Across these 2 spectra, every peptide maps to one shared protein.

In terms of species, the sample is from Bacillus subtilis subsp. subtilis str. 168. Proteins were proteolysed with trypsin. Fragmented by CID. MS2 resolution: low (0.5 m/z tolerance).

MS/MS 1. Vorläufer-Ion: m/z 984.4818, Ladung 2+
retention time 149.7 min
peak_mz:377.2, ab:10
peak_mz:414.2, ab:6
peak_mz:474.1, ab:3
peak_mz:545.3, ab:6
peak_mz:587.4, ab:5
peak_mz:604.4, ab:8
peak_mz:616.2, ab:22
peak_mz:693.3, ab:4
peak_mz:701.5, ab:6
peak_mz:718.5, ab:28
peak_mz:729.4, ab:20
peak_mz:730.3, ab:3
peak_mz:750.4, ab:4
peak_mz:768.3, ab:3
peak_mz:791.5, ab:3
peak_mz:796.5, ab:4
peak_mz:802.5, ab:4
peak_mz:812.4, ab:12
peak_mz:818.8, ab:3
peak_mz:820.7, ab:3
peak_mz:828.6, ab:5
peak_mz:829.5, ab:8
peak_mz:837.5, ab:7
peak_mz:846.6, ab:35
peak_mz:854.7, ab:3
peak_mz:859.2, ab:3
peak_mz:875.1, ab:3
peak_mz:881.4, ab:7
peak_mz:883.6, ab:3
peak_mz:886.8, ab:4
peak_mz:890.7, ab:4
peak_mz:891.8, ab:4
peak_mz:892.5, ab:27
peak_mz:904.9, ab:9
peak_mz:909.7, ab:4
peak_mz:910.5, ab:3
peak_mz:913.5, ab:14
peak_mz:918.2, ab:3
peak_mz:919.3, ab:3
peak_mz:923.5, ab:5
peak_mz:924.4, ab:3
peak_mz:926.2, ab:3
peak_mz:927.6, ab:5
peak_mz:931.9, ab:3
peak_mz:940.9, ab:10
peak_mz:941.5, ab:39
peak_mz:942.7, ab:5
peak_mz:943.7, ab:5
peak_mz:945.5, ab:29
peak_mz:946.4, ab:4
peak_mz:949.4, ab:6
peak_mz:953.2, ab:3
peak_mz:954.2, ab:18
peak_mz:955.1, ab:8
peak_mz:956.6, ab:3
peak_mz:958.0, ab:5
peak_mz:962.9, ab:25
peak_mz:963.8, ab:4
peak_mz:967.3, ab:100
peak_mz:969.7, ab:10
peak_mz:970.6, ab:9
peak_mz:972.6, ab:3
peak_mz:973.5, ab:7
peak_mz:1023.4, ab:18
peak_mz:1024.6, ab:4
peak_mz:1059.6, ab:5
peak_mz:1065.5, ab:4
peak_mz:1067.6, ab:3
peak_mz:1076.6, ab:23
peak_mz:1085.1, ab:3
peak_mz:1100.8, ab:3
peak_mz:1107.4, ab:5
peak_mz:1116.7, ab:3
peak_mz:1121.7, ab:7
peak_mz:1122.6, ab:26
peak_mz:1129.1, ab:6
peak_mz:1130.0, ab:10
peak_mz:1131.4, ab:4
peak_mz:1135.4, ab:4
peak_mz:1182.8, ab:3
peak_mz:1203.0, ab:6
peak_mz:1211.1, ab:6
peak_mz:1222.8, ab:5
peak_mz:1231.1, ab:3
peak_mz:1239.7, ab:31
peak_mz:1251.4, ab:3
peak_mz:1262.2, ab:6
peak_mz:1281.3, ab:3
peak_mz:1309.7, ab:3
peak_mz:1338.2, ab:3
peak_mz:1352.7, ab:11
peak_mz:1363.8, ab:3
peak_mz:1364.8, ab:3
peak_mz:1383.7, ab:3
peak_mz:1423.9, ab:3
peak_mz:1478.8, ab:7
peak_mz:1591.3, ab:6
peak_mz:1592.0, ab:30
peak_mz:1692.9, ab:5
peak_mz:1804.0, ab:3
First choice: (+43.01)-VVGDMALYMVQNNLTEK
Confidence in the match: 90%
Annotation: 377.2: y3, 414.2: b4, 545.3: b5, 587.4: y5-NH3, 604.4: y5, 616.2: b6, 718.5: y6, 729.4: b7, 730.3: b7 M+1, 829.5: y7-NH3, 846.6: y7, 892.5: b8, 913.5: y16++, 927.6: y8-H2O, 945.5: y8, 946.4: y8 M+1, 1023.4: b9, 1024.6: b9 M+1, 1059.6: y9-NH3, 1076.6: y9, 1122.6: b10, 1239.7: y10, 1352.7: y11, 1364.8: b12, 1423.9: y12, 1478.8: b13, 1592.0: b14, 1692.9: b15

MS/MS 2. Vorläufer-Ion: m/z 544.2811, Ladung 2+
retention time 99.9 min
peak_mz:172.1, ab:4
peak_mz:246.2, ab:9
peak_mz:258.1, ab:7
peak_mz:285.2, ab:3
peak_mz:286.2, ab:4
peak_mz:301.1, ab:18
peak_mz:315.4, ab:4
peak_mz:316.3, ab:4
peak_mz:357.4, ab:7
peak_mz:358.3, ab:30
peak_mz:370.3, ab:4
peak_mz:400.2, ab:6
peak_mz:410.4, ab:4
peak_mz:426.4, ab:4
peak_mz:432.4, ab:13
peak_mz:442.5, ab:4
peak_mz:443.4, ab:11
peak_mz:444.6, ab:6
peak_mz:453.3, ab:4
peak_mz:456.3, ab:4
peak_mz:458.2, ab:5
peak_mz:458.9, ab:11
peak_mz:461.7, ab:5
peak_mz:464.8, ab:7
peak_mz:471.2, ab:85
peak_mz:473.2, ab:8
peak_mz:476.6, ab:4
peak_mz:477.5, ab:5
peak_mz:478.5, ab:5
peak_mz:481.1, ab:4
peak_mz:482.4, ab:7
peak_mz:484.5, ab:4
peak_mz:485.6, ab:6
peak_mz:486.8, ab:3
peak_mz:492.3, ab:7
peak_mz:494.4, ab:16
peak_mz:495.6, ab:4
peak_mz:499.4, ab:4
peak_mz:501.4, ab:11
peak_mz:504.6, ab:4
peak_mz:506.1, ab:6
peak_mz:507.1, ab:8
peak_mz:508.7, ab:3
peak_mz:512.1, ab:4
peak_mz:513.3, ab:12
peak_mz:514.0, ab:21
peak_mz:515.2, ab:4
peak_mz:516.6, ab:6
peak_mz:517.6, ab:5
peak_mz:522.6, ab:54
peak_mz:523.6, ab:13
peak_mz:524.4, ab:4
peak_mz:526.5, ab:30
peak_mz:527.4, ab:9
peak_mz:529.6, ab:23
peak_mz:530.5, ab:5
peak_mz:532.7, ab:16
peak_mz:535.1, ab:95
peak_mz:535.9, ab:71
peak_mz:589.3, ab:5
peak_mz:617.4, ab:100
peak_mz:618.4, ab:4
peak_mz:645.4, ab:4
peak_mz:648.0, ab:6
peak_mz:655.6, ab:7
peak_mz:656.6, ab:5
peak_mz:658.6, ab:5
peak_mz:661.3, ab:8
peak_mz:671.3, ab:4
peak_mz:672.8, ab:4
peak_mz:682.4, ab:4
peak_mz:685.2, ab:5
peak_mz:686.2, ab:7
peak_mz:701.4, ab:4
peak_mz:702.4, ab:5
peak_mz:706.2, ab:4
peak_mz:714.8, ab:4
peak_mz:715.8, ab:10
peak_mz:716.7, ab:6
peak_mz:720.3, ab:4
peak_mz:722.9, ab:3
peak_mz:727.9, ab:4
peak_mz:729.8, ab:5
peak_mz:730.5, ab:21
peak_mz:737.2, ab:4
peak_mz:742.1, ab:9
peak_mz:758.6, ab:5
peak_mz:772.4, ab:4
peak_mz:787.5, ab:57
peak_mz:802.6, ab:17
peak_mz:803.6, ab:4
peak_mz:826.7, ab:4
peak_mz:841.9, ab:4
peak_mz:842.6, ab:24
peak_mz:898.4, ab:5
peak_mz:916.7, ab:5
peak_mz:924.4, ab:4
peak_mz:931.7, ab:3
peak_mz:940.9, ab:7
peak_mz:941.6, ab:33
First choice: (+43.01)-GAEGLANWVK
Confidence in the match: 90%
Annotation: 172.1: b2, 246.2: y2, 301.1: b3, 358.3: b4, 432.4: y3, 453.3: b5-H2O, 458.9: y8++, 471.2: b5, 494.4: y9++, 535.1: precursor-H2O++, 617.4: y5, 618.4: y5 M+1, 730.5: y6, 787.5: y7, 842.6: b8, 941.6: b9

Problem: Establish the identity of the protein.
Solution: Pyruvate carboxylase (pyc, Q9KWU4).

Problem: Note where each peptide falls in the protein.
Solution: GAEGLANWVK (520-529), VVGDMALYMVQNNLTEK (881-897).

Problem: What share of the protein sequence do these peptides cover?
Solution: 2% coverage, from 27 of 1148 residues.